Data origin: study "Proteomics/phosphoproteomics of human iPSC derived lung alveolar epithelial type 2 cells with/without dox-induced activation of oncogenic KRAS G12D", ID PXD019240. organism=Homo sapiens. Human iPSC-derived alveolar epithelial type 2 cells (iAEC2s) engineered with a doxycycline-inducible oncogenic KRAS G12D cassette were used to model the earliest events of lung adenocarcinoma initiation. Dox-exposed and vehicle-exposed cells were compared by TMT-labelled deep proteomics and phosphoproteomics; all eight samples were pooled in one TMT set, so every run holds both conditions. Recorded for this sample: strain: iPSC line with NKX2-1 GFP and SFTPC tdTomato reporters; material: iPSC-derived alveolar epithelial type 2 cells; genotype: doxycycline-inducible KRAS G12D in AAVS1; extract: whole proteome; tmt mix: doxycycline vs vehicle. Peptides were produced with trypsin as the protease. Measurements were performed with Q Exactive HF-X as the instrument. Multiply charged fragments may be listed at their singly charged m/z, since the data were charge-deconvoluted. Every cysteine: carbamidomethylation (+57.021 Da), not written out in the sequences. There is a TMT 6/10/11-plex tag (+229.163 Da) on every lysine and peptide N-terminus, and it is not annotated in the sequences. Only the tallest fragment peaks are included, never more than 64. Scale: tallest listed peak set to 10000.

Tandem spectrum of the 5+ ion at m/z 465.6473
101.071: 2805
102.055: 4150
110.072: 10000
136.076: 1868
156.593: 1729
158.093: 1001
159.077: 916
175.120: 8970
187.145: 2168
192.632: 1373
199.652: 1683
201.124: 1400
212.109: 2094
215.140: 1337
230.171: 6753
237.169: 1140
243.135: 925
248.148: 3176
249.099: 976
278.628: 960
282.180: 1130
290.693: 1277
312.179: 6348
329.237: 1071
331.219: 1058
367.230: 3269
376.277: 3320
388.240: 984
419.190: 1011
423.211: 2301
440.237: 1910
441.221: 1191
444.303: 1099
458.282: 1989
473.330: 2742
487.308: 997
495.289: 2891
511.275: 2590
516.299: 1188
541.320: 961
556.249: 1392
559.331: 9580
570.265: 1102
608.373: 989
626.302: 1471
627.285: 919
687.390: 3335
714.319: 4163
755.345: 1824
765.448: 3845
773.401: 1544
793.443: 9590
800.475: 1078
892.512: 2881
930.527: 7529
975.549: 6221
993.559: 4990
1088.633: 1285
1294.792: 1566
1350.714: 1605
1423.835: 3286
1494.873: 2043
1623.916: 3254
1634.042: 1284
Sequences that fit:
1. TIDQIHKEAEMEEHR | 0.99
PTMs: only the fixed ones; Calculated monoisotopic mass: 2323.1996 Da; Matched intensity: 44%; Organism: Homo sapiens; Observed mass: 2323.200 Da
Peaks accounted for: 101.071 (immonium Q), 102.055 (immonium E), 110.072 (immonium H), 156.593 (y2^2+), 158.093 (y1-NH3), 175.120 (y1), 212.109 (y3-H2O^2+), 230.171 (cleaved tag), 312.179 (y2), 331.219 (b1), 423.211 (y3-H2O), 441.221 (y3), 444.303 (b2), 541.320 (b3-H2O), 559.331 (b3), 570.265 (y4), 687.390 (b4), 800.475 (b5), 1294.792 (b7), 1423.835 (b8), 1494.873 (b9), 1623.916 (b10)